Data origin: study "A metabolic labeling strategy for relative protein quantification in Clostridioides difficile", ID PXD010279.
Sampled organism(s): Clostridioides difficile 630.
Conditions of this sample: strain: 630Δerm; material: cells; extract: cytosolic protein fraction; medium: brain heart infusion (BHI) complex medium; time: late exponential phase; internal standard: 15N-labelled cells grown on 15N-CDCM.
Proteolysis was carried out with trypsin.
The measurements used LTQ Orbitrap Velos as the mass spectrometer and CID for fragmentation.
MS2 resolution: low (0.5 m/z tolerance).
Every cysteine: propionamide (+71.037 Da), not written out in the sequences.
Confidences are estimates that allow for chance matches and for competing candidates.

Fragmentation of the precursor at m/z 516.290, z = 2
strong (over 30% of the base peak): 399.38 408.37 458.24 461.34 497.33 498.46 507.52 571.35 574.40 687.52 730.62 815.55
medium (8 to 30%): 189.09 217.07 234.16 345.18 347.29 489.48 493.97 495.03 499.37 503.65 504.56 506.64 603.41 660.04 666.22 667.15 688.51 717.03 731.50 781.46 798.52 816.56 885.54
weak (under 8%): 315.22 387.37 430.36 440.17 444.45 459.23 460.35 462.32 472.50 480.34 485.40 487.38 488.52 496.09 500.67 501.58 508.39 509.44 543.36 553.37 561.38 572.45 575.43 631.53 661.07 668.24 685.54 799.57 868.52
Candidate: SEQLLNLSK (99%)
Mods: none
Formula: C44H78N12O16
Intensity explained: 61%
Bond coverage: 7 of 8
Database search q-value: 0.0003
Protein match: Threonylcarbamoyladenosine tRNA methylthiotransferase MtaB (CD630_24480, Q182D3)
Protein positions: 356-364
Taxon: Clostridioides difficile
Measured neutral mass: 1030.565 Da
Residues whose order the peaks leave open: S1-E2
Explained peaks: y2 (234.16); y3 (347.29); y4 (461.34); y5 (574.40); y6 (687.52); y7 (815.55); y7(2+) (408.37); b2 (217.07); b3 (345.18); b4 (458.24); b5 (571.35); b7 (798.52); b8 (885.54); b4-H2O (440.17); b5-H2O (553.37); b7-NH3 (781.46); b8-NH3 (868.52); a2 (189.09); a5 (543.36); precursor-H2O(2+) (507.52); b4 M+1 (459.23); y4 M+1 (462.32); b5 M+1 (572.45); y5 M+1 (575.43); y6 M+1 (688.51); b7 M+1 (799.57); y7 M+1 (816.56)